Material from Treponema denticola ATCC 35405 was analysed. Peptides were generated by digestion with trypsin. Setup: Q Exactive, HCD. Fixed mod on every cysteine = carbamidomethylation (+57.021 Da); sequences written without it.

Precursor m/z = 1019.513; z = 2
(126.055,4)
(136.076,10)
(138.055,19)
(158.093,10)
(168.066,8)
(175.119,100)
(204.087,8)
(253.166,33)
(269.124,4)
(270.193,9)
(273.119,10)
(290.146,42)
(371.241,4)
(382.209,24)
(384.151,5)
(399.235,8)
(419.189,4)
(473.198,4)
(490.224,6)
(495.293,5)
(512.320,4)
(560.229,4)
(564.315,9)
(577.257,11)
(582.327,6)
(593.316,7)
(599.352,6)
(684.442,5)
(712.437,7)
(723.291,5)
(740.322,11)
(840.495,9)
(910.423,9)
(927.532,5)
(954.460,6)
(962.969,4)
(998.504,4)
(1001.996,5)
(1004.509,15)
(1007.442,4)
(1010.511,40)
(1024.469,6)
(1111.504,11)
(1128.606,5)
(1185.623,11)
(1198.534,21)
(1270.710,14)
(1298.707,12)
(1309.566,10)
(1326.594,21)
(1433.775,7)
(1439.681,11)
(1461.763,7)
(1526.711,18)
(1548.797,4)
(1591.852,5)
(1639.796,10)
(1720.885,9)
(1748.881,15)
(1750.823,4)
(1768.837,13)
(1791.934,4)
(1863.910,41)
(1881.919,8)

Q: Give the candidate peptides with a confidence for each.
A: {"IRELSIQSSNGIYSAEDR": "very strong"}

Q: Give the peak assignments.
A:
mz,ion
175.119,y1
290.146,y2
419.189,y3
490.224,y4
577.257,y5
740.322,y6
910.423,y8
1024.469,y9
1111.504,y10
1198.534,y11
1326.594,y12
1439.681,y13
1526.711,y14
1639.796,y15
1768.837,y16
962.969,y17++
270.193,b2
399.235,b3
512.320,b4
599.352,b5
712.437,b6
840.495,b7
927.532,b8
1128.606,b10
1185.623,b11
593.316,b11++
1298.707,b12
1461.763,b13
1548.797,b14
1748.881,b16
1863.910,b17
158.093,y1-NH3
273.119,y2-NH3
473.198,y4-NH3
560.229,y5-NH3
723.291,y6-NH3
1007.442,y9-NH3
1309.566,y12-NH3
1750.823,y16-H2O
954.460,y17-NH3++
253.166,b2-NH3
382.209,b3-NH3
495.293,b4-NH3
582.327,b5-NH3
371.241,a3
684.442,a6
1270.710,a12
1433.775,a13
1720.885,a16
1010.511,precursor-H2O++
136.076,Imm-Y

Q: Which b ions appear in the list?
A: b2, b3, b4, b5, b6, b7, b8, b10, b11, b12, b13, b14, b16 and b17.

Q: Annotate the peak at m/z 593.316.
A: The peak at m/z 593.316 is assigned to b11++, which represents the first 11 residues (IRELSIQSSNG), charge 2+.

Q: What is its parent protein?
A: Flagellin (TDE_1004, Q73NZ6), residues 90 to 107.

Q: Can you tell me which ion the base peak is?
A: The peak at m/z 175.119 is y1: the last residue (R), charge 1+.